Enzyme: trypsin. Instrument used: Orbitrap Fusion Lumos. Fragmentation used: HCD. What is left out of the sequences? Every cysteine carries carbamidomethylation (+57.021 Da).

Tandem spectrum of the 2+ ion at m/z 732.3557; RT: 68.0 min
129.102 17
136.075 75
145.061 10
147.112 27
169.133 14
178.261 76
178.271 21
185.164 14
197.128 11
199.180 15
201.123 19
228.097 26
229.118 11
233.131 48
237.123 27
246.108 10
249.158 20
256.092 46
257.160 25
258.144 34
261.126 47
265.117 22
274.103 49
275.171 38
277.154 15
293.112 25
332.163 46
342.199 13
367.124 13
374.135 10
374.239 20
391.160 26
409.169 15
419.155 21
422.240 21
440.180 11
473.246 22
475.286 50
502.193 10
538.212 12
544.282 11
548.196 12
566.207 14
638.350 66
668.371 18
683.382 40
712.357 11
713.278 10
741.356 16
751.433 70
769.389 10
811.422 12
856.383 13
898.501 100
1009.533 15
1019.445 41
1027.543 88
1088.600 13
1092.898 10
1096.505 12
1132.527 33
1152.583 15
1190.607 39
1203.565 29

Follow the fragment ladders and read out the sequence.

The precursor ion (m/z 732.3557, charge 2+) has a neutral mass of 1462.697 Da.

Take water plus a proton (19.018) as the start and read the y series from the C-terminus:
y1 147.112: +128.094 = K
y2 275.171: +128.059 = Q
y3 374.239: +99.068 = V
y4 475.286: +101.047 = T
y5 638.350: +163.064 = Y
y6 751.433: +113.083 = L/I
y7 898.501: +147.068 = F
y8 1027.543: +129.042 = E
y9 1190.607: +163.064 = Y
The gap from the last y ion to the whole peptide (MH+) is 273.10, which corresponds to possibly C(+57.02) + L/I, or S + W (order not shown)

Here is the b series, read from the N-terminus and starting from a proton (1.007):
b? 274.103: +273.096 = possibly C(+57.02) + L/I, or S + W (order not shown)
b? 566.207: +292.104 = possibly E + Y (order not shown)
b? 713.278: +147.071 = F

Putting the steps together: [gap 273.096]YEFLYTVQK. This is not a full sequence. L is written for L/I.

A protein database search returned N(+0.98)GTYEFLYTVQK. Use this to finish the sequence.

273.096 Da is N(+0.98)GT, whose residues add up to 273.096.
Total: 1462.698 Da calculated, 1462.697 Da from the precursor.

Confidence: 0.99
Marked peaks: y1-H2O 129.10, Y immonium 136.08, a2 145.06, y1 147.11, TV internal 201.12, TY-CO internal 237.12, a3 246.11, LY-CO internal 249.16, b3-H2O 256.09, y2-H2O 257.16, y2-NH3 258.14, TY internal 265.12, b3 274.10, y2 275.17, LY internal 277.15, YE internal 293.11, y3 374.24, b4-H2O 419.16, YEF internal 440.18, y4 475.29, a5 538.21, b5-H2O 548.20, b5 566.21, y5 638.35, b6 713.28, y6 751.43, y7 898.50, y8-H2O 1009.53, y8 1027.54, y9 1190.61